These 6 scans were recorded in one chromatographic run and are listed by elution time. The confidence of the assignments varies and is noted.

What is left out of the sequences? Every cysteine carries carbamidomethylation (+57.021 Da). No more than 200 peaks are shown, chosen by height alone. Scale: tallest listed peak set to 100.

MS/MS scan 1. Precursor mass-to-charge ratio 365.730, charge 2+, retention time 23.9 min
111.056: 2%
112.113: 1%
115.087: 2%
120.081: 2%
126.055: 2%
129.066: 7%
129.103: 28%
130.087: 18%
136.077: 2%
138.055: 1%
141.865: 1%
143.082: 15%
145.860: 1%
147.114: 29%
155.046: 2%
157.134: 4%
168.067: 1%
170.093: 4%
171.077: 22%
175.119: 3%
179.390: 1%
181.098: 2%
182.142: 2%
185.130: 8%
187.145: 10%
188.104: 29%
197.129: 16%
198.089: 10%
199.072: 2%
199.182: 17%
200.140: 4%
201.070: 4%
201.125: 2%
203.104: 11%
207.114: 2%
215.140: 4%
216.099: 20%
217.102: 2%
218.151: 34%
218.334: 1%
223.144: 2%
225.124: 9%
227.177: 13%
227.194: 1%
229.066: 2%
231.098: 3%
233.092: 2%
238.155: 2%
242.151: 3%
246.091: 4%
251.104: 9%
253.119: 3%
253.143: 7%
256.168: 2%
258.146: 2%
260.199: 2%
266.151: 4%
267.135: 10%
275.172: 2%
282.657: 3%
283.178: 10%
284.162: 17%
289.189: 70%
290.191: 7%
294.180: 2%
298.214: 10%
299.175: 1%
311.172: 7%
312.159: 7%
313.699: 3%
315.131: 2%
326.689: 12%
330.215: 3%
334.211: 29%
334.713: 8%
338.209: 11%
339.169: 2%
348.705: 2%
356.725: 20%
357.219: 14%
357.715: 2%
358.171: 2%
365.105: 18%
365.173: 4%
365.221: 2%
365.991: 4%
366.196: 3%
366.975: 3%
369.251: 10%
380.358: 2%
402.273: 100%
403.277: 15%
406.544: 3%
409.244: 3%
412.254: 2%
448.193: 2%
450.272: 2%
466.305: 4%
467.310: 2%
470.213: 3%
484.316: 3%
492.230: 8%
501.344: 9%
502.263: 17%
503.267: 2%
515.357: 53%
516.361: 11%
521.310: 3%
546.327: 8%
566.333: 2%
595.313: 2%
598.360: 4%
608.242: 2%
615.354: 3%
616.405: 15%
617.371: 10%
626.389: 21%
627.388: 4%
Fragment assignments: int(AA-CO) = 115.087, y1-H2O = 129.103, y1-NH3 = 130.087, int(AA) = 143.082, y1 = 147.114, int(IA-CO) = 157.134, int(IA) = 185.130, int(TI-CO) = 187.145, a2 = 188.104, int(TI-H2O) = 197.129, b2-H2O = 198.089, b2-NH3 = 199.072, int(II-CO) = 199.182, y2-H2O = 200.140, y2-NH3 = 201.125, int(TI) = 215.140, b2 = 216.099, b2 M+1 = 217.102, y2 = 218.151, int(II) = 227.177, int(IAA) = 256.168, y3 = 289.189, y3 M+1 = 290.191, int(IIA) = 298.214, b3-H2O = 311.172, b3-NH3 = 312.159, precursor-H2O++ = 356.725, precursor-NH3++ = 357.219, int(IIAA) = 369.251, y4 = 402.273, y4 M+1 = 403.277, y5 = 515.357, y5 M+1 = 516.361, b6-H2O = 566.333, y6 = 616.405
Potential peptides:
1) NTIIAAK, 0.95
Modified residues: none; Theoretical neutral mass: 729.4385 Da; Residues whose order the peaks leave open: none

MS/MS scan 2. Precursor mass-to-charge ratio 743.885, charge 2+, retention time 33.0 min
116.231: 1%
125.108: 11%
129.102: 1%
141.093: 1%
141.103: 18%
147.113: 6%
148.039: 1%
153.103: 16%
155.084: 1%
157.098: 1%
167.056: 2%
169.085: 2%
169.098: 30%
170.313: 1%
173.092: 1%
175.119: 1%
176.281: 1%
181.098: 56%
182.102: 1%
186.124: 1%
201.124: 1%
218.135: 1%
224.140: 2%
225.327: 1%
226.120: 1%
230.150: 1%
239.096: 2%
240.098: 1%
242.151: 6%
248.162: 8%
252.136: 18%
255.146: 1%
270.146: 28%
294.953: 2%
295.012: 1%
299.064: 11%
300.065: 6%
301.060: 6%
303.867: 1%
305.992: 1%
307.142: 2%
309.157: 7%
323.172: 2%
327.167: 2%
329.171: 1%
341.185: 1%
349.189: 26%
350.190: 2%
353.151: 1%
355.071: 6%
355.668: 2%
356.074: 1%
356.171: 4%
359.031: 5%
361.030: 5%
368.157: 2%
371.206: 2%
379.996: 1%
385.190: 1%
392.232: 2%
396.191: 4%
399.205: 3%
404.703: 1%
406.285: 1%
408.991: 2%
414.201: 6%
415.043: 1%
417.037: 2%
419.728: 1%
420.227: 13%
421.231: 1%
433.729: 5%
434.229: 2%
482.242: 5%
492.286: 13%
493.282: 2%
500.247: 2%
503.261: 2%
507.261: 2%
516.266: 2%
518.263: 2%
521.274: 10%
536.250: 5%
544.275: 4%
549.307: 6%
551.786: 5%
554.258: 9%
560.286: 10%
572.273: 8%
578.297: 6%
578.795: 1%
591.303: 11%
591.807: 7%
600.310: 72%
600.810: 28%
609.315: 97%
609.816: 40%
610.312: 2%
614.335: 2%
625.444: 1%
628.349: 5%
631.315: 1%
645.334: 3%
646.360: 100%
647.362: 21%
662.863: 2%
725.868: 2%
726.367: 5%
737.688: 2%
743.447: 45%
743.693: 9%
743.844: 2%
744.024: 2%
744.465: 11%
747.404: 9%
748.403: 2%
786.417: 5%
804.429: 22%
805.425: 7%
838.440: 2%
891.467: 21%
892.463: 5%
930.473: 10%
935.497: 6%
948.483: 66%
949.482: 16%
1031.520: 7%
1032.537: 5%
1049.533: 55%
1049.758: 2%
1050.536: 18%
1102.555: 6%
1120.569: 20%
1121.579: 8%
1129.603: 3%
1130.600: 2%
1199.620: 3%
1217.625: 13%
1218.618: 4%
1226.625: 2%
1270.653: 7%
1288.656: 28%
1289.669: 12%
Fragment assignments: y1-H2O = 129.102, int(AP-CO) = 141.103, y1 = 147.113, int(PG) = 155.084, int(AP) = 169.098, int(AT) = 173.092, b2-H2O = 181.098, b2-H2O M+1 = 182.102, int(GAP) = 226.120, y2-H2O = 230.150, a3 = 242.151, y2 = 248.162, b3-H2O = 252.136, b3 = 270.146, int(PATG) = 327.167, int(APAT) = 341.185, b4-H2O = 349.189, b4-H2O M+1 = 350.190, int(PGPF) = 399.205, int(PATGS) = 414.201, b5-H2O = 420.227, b5-H2O M+1 = 421.231, y4 = 492.286, y11-H2O++ = 516.266, b6-H2O = 521.274, y5 = 549.307, y12-H2O++ = 551.786, b7-H2O = 578.297, y13-H2O++ = 600.310, y13-H2O++ M+1 = 600.810, y13++ = 609.315, y13++ M+1 = 609.816, y6-H2O = 628.349, y6 = 646.360, y6 M+1 = 647.362, y7 = 747.404, y7 M+1 = 748.403, y8-H2O = 786.417, y8 = 804.429, y9 = 891.467, y9 M+1 = 892.463, y10-H2O = 930.473, y10 = 948.483, y10 M+1 = 949.482, y11-H2O = 1031.520, y11 = 1049.533, y11 M+1 = 1050.536, y12-H2O = 1102.555, y12 = 1120.569, y12 M+1 = 1121.579, y13-H2O = 1199.620, y13 = 1217.625, y13 M+1 = 1218.618, y14-H2O = 1270.653, y14 = 1288.656, y14 M+1 = 1289.669
Potential peptides:
1) (+42.01)-VGAPATGSGTPGPFTK, 0.99
Modified residues: acetylation on the N-terminus; Theoretical neutral mass: 1485.7464 Da; Residues whose order the peaks leave open: V1-G2, P13-F14

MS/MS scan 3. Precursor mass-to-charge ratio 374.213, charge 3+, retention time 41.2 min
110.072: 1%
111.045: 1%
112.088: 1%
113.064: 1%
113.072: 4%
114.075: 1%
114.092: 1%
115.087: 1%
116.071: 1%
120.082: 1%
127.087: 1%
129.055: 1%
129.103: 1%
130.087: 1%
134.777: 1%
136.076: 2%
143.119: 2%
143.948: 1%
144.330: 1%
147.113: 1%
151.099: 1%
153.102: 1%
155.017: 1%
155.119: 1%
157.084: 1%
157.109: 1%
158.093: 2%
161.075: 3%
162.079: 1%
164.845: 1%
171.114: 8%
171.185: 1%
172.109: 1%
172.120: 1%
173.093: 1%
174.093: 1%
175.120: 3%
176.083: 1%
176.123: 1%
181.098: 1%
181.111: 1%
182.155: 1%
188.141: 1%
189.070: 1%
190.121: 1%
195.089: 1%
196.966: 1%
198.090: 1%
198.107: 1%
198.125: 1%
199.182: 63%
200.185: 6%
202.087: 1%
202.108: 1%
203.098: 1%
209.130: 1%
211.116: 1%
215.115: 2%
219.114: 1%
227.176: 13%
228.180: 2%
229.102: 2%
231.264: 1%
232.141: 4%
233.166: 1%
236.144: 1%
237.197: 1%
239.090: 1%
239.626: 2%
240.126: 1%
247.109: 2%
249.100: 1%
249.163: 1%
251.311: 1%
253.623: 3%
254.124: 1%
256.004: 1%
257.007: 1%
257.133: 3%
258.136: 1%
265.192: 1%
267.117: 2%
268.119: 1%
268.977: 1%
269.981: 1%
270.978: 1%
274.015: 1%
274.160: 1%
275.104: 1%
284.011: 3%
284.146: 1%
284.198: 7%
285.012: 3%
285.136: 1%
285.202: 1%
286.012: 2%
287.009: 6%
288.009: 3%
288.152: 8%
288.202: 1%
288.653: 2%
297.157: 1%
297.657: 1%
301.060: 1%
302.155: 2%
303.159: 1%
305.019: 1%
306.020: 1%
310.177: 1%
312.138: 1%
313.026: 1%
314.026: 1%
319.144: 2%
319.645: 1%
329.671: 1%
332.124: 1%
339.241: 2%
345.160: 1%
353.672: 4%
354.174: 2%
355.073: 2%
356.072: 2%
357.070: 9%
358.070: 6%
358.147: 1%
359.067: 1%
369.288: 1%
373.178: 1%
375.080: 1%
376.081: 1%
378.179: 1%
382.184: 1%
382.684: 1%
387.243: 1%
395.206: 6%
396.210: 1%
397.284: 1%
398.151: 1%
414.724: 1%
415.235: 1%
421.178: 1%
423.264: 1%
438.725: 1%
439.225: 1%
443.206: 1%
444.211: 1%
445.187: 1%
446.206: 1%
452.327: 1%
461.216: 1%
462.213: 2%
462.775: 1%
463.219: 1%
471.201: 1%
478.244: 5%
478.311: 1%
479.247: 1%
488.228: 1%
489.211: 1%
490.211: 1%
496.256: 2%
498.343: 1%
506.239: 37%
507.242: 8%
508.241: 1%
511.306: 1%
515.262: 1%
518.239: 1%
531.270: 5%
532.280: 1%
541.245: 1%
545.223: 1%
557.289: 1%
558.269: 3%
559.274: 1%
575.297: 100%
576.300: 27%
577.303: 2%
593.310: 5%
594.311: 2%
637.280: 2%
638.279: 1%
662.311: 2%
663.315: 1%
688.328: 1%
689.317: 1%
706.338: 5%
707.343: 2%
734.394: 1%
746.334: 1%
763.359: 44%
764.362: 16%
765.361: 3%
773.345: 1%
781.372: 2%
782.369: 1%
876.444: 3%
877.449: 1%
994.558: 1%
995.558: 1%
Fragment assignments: Imm-R-NH3 = 112.088, Imm-Y = 136.076, int(LG-CO) = 143.119, y1-H2O = 157.109, y1-NH3 = 158.093, int(GM-CO) = 161.075, int(GM-CO) M+1 = 162.079, int(LG) = 171.114, y1 = 175.120, y1 M+1 = 176.123, int(GM) = 189.070, y3++ = 198.107, a2 = 199.182, a2 M+1 = 200.185, y2-NH3 = 215.115, b2 = 227.176, b2 M+1 = 228.180, int(MP) = 229.102, y2 = 232.141, y4-H2O++ = 239.626, y4-H2O++ M+1 = 240.126, int(ILG) = 284.198, int(ILG) M+1 = 285.202, y5-H2O++ = 288.152, y5-H2O++ M+1 = 288.653, y5++ = 297.157, y5++ M+1 = 297.657, int(LGM) = 302.155, int(LGM) M+1 = 303.159, y6-H2O++ = 353.672, y6-H2O++ M+1 = 354.174, a4 = 369.288, y3-NH3 = 378.179, y7-H2O++ = 382.184, y7-H2O++ M+1 = 382.684, y3 = 395.206, y3 M+1 = 396.210, b4 = 397.284, y8-H2O++ = 438.725, y8-H2O++ M+1 = 439.225, y4-H2O = 478.244, y4-H2O M+1 = 479.247, y4 = 496.256, y5-H2O = 575.297, y5-H2O M+1 = 576.300, y5-H2O M+2 = 577.303, y5 = 593.310, y5 M+1 = 594.311, y6-H2O = 706.338, y6-H2O M+1 = 707.343, y7-H2O = 763.359, y7-H2O M+1 = 764.362, y7-H2O M+2 = 765.361, y7 = 781.372, y7 M+1 = 782.369, y8-H2O = 876.444, y8-H2O M+1 = 877.449
Potential peptides:
1) LILGMPTYGR, 0.90
Modified residues: none; Theoretical neutral mass: 1119.6111 Da; Residues whose order the peaks leave open: none

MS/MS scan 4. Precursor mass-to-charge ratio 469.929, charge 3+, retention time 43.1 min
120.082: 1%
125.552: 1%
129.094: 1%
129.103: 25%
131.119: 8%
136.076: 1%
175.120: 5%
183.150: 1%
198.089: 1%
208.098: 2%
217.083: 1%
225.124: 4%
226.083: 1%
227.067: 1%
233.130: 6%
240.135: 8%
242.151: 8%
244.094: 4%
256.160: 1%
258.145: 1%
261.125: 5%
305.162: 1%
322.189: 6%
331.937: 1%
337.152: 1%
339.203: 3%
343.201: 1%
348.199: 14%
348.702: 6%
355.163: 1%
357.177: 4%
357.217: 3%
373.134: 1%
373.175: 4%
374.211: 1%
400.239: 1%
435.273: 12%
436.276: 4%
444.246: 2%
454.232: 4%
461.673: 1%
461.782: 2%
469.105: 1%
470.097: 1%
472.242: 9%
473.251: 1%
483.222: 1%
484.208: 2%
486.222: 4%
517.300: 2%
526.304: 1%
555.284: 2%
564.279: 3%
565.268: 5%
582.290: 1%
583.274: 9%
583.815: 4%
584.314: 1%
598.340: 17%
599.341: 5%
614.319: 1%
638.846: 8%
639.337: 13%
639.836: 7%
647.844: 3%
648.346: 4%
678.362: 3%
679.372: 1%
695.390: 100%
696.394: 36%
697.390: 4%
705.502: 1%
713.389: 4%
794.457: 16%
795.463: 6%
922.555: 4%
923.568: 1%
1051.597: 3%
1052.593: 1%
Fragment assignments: Imm-F = 120.082, Imm-Y = 136.076, y1 = 175.120, b2-NH3 = 225.124, int(PY-CO) = 233.130, b2 = 242.151, int(QD) = 244.094, int(Q(+0.98)K) = 258.145, int(PY) = 261.125, y2-NH3 = 305.162, y2 = 322.189, y5++ = 348.199, y5++ M+1 = 348.702, b3 = 357.177, int(Q(+0.98)KV) = 357.217, int(DQ(+0.98)K) = 373.175, int(PYI) = 374.211, y3 = 435.273, y3 M+1 = 436.276, y7++ = 461.782, int(DQ(+0.98)KV) = 472.242, b4 = 486.222, y8++ = 526.304, y9++ = 583.815, y9++ M+1 = 584.314, y4 = 598.340, y4 M+1 = 599.341, b5 = 614.319, y10-H2O++ = 638.846, y10-NH3++ = 639.337, y10-NH3++ M+1 = 639.836, y10++ = 647.844, y10++ M+1 = 648.346, y5-NH3 = 678.362, y5-NH3 M+1 = 679.372, y5 = 695.390, y5 M+1 = 696.394, b6 = 713.389, y6 = 794.457, y6 M+1 = 795.463, y7 = 922.555, y8 = 1051.597, y8 M+1 = 1052.593
Potential peptides:
1) IQDQ(+0.98)KVPYIFR, 0.99
Modified residues: deamidation on Q4; Theoretical neutral mass: 1406.7558 Da; Residues whose order the peaks leave open: none

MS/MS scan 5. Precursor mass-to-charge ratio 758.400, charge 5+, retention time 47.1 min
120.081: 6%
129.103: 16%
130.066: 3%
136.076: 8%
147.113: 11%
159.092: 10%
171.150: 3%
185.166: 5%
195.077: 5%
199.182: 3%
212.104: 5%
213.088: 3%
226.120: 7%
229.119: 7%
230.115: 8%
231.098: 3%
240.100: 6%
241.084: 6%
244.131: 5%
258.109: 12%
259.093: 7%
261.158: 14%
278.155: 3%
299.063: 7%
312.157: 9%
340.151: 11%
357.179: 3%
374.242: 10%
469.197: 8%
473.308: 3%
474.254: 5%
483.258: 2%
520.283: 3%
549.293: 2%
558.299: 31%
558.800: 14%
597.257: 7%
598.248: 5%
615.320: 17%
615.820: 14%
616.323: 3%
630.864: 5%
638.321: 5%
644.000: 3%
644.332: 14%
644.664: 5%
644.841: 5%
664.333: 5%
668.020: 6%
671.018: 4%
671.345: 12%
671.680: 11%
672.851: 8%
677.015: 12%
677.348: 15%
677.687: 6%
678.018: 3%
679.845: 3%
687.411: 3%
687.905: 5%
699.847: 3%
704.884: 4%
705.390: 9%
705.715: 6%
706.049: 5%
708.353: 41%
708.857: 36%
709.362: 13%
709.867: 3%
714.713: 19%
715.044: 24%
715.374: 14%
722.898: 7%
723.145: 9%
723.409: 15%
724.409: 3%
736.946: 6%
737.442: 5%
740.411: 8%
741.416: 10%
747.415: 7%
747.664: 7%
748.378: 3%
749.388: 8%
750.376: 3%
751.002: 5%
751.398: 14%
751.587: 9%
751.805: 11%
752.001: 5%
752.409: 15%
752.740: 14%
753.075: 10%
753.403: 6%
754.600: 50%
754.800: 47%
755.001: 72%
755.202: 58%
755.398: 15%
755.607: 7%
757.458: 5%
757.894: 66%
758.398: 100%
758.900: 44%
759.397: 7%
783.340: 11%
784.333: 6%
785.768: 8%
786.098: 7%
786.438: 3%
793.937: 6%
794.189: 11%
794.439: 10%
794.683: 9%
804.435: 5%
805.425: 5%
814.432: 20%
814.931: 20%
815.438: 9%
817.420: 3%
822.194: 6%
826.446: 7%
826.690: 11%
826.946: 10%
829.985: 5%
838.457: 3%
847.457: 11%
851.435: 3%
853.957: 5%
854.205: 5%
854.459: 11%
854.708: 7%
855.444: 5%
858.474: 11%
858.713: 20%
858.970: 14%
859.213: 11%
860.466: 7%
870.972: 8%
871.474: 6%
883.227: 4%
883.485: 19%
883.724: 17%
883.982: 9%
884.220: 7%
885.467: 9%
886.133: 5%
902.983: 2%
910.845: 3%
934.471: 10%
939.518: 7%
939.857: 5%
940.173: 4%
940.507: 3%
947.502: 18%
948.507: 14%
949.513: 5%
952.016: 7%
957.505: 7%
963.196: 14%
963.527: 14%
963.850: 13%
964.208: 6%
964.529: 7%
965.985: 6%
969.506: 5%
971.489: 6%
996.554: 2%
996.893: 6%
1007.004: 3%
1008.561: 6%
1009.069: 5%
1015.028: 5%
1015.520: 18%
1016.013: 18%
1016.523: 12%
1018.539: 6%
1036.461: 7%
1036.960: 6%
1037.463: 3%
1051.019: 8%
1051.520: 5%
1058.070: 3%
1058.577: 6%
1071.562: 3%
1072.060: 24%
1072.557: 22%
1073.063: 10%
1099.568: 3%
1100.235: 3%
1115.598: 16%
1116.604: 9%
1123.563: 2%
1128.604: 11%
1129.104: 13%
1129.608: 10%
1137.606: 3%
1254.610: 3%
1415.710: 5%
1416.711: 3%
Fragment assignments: y1-H2O = 129.103, Imm-Y = 136.076, y1 = 147.113, Imm-W = 159.092, int(NP) = 212.104, int(EV) = 229.119, a2 = 230.115, int(EE-CO) = 231.098, b2-H2O = 240.100, b2-NH3 = 241.084, y2-NH3 = 244.131, b2 = 258.109, int(EE) = 259.093, y2 = 261.158, b3-NH3 = 340.151, b3 = 357.179, y3 = 374.242, b4-NH3 = 469.197, y4 = 473.308, y8++ = 474.254, y10-H2O++ = 549.293, y10++ = 558.299, y10++ M+1 = 558.800, b5-H2O = 597.257, y11++ = 615.320, y11++ M+1 = 615.820, y11++ M+2 = 616.323, y12++ = 679.845, y13-NH3++ = 699.847, y6-H2O = 705.390, y13++ = 708.353, y13++ M+1 = 708.857, y13++ M+2 = 709.362, y13++ M+3 = 709.867, y6 = 723.409, y6 M+1 = 724.409, precursor-H2O^5 = 754.800, precursor-NH3^5 = 755.001, precursor-NH3^5 M+1 = 755.202, precursor-NH3^5 M+2 = 755.398, precursor^5 = 758.398, b6-H2O = 783.340, y15-H2O++ = 805.425, y15++ = 814.432, y15++ M+1 = 814.931, y15++ M+2 = 815.438, y7 = 860.466, y16++ = 870.972, y16++ M+1 = 871.474, y8 = 947.502, y8 M+1 = 948.507, y8 M+2 = 949.513, b17-H2O++ = 965.985, y28+++ = 996.554, y28+++ M+1 = 996.893, b18-H2O++ = 1015.520, b18-H2O++ M+1 = 1016.013, b18-H2O++ M+2 = 1016.523, y9 = 1018.539, y29+++ = 1058.577, b19-H2O++ = 1072.060, b19-H2O++ M+1 = 1072.557, b19-H2O++ M+2 = 1073.063, y10 = 1115.598, y10 M+1 = 1116.604, b20-H2O++ = 1128.604, b20-H2O++ M+1 = 1129.104, b20-H2O++ M+2 = 1129.608, b20++ = 1137.606, y13 = 1415.710, y13 M+1 = 1416.711
Potential peptides:
1) QEVEEWVASGN(+0.98)KRPHLSVILVGENPASHSYVLNK, 0.55
2) QEVEEWVASGNKRPHLSVILVGENPASHSYVLNK picked at isotope +1, 0.35
The 1 Da shift has two readings: isotope or deamidation.

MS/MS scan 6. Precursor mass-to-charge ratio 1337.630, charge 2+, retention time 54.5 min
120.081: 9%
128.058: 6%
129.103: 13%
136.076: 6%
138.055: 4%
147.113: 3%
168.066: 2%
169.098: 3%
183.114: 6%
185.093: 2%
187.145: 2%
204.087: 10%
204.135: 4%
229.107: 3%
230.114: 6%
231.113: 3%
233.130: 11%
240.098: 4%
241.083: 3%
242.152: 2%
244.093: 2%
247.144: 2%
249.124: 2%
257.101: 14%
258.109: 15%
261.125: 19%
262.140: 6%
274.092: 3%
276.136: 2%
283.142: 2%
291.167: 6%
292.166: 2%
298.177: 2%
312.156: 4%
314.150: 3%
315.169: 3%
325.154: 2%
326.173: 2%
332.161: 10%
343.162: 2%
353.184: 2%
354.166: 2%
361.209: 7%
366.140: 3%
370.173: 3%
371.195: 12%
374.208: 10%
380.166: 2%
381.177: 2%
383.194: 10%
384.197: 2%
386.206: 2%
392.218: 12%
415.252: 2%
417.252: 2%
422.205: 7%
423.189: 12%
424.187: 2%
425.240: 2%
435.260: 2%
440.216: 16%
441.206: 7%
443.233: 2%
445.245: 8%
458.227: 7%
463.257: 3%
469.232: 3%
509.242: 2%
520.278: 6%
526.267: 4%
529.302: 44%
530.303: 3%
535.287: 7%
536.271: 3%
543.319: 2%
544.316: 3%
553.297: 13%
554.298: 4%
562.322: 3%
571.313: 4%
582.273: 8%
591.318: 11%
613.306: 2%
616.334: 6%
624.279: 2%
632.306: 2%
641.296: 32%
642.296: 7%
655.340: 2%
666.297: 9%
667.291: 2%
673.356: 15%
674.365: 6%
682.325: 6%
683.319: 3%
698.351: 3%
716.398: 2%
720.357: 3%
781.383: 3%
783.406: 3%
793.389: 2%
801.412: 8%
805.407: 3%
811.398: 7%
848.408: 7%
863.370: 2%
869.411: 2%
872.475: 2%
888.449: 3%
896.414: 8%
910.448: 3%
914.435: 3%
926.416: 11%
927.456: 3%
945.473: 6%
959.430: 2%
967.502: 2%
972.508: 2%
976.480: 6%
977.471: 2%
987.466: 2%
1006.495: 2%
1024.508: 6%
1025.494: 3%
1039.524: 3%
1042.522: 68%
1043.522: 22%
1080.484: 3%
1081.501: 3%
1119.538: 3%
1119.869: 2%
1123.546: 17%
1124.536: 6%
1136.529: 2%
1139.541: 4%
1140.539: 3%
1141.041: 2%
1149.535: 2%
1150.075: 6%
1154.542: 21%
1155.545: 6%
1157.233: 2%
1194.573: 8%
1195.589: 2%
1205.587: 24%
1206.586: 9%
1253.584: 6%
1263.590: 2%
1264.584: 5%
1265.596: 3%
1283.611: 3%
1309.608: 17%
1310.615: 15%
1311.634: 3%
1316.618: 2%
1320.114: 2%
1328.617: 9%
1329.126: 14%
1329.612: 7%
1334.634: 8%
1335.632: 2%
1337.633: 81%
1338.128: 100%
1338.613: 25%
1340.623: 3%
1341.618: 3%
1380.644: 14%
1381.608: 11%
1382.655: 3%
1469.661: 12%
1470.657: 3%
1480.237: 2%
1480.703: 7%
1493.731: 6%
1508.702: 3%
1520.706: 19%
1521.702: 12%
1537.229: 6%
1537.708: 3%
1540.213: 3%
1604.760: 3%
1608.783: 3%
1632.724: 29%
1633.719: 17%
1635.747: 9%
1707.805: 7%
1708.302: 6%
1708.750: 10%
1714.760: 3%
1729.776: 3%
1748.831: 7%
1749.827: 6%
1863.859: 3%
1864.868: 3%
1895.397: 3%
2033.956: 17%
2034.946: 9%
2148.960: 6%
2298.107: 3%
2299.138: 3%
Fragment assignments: Imm-F = 120.081, y1-H2O = 129.103, Imm-Y = 136.076, y1 = 147.113, int(PA) = 169.098, int(SP) = 185.093, int(YP-CO) = 233.130, int(YP) = 261.125, y2 = 262.140, b2 = 292.166, y3 = 361.209, int(PGSQ) = 370.173, int(PAVD) = 383.194, int(PAVD) M+1 = 384.197, b4-NH3 = 509.242, b4 = 526.267, y5 = 529.302, y5 M+1 = 530.303, y6 = 616.334, b5-NH3 = 624.279, b5 = 641.296, b5 M+1 = 642.296, y7-H2O = 655.340, y7 = 673.356, y7 M+1 = 674.365, y8-H2O = 783.406, b7-H2O = 793.389, y8 = 801.412, b7 = 811.398, y9 = 888.449, b8 = 926.416, y10-H2O = 927.456, y10 = 945.473, y11-H2O = 1024.508, y11-NH3 = 1025.494, b9 = 1039.524, y11 = 1042.522, y11 M+1 = 1043.522, b10-H2O = 1136.529, y21-H2O++ = 1139.541, b10 = 1154.542, b10 M+1 = 1155.545, y12 = 1205.587, y12 M+1 = 1206.586, b23++ = 1264.584, y13-H2O = 1316.618, precursor-H2O++ = 1328.617, precursor-H2O++ M+1 = 1329.126, y13 = 1334.634, y13 M+1 = 1335.632, precursor++ = 1337.633, precursor++ M+1 = 1338.128, b11 = 1340.623, b11 M+1 = 1341.618, b12 = 1469.661, b12 M+1 = 1470.657, y14 = 1520.706, y14 M+1 = 1521.702, b13 = 1632.724, b13 M+1 = 1633.719, y15 = 1635.747, b14 = 1729.776, y16 = 1748.831, y16 M+1 = 1749.827, y17 = 1863.859, y17 M+1 = 1864.868, y19 = 2033.956, y19 M+1 = 2034.946, y20 = 2148.960
Potential peptides:
1) KYSFDGLDLDWEYPGSQGSPAVDK, 0.99
Modified residues: none; Theoretical neutral mass: 2673.2235 Da; Residues whose order the peaks leave open: K1-Y2, S3-F4, G6-L7, P20-A21

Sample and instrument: The biological material was derived from Homo sapiens. Protein digestion was performed with trypsin. Frag. method: HCD.